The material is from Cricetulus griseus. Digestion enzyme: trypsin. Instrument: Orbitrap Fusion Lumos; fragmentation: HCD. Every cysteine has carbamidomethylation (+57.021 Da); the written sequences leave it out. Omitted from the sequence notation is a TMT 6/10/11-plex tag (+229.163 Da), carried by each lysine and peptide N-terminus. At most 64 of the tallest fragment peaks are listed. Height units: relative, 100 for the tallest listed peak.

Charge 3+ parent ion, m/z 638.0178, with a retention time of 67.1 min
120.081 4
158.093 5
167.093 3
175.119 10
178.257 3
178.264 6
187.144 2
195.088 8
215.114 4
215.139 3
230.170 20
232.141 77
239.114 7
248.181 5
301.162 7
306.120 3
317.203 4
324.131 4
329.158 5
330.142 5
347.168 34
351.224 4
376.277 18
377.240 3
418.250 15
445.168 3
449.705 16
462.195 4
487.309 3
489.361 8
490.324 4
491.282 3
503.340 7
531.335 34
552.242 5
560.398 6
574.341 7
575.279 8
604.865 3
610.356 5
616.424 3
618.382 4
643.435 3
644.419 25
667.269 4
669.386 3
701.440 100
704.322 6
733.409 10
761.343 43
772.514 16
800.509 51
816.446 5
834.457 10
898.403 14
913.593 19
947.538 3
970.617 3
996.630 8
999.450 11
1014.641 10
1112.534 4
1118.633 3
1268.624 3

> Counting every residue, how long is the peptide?
16 residues.

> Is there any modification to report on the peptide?
Yes; deamidation on N14.

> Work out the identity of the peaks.
175.119 -> y1, 232.141 -> y2, 347.168 -> y3, 462.195 -> y4, 575.279 -> y5, 704.322 -> y6, 761.343 -> y7, 898.403 -> y8, 449.705 -> y8 2+, 999.450 -> y9, 1112.534 -> y10, 1268.624 -> y12, 317.203 -> b1, 418.250 -> b2, 531.335 -> b3, 644.419 -> b4, 701.440 -> b5, 800.509 -> b6, 913.593 -> b7, 1014.641 -> b8, 604.865 -> b10 2+, 669.386 -> b11 2+, 158.093 -> y1-NH3, 215.114 -> y2-NH3, 329.158 -> y3-H2O, 330.142 -> y3-NH3, 445.168 -> y4-NH3, 996.630 -> b8-H2O, 503.340 -> a3, 616.424 -> a4, 772.514 -> a6, 167.093 -> HG-CO internal, 187.144 -> TL-CO internal, 195.088 -> HG internal, 215.139 -> TL internal, 239.114 -> TH internal, 306.120 -> HGE-H2O internal, 324.131 -> HGE internal, 230.170 -> intact tag

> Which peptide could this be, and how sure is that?
STLLGVLTHGELDN(+0.98)GR
Confidence in the match: 0.99
Alternative assignments: none

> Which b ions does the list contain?
b1, b2, b3, b4, b5, b6, b7, b8, b10 and b11.

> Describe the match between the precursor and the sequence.
The m/z calculates to 638.0161, so the error is +2.7 ppm.